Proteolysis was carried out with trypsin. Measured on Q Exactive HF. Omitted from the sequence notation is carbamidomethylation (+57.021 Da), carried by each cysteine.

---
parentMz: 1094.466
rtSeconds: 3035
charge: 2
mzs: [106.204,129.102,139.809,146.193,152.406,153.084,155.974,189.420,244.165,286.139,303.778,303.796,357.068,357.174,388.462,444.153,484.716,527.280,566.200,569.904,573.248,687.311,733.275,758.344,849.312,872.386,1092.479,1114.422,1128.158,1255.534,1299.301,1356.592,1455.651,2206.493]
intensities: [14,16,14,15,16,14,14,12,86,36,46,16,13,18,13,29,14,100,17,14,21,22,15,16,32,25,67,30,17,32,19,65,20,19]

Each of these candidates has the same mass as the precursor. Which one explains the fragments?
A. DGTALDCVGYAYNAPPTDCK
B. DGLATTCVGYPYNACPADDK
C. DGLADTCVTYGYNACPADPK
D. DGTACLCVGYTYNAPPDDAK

Result: C, DGLADTCVTYGYNACPADPK. Ion matches (b and y): 4 for A, 2 for B, 13 for C and 0 for D.

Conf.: confident, 99%
Matched peaks: 129.102 is y1-H2O; 244.165 is y2; 286.139 is b3; 357.174 is b4; 444.153 is int CPAD; 527.280 is y5; 573.248 is b6; 687.311 is y6; 733.275 is b7; 758.344 is y7; 872.386 is y8; 1092.479 is y10; 1255.534 is y11; 1356.592 is y12; 1455.651 is y13